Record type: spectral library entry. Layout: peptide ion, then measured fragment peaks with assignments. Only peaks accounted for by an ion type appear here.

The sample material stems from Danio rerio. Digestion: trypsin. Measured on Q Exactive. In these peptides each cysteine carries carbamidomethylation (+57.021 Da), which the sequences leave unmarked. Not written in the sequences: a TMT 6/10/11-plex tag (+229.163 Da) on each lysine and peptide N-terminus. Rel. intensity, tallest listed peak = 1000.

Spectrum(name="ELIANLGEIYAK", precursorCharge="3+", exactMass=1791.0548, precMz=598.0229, msms=[(136.076, 266, "imm(Y)"), (187.072, 75, "internal GE"), (230.170, 416, "tag ion"), (359.213, 289, "b1"), (376.276, 625, "y1"), (447.313, 640, "y2"), (472.297, 563, "b2"), (585.381, 748, "b3"), (610.377, 632, "y3"), (656.420, 631, "b4"), (723.461, 96, "y4"), (742.468, 73, "a5"), (770.462, 1000, "b5"), (1069.612, 103, "b8")])
Match probability: 0.99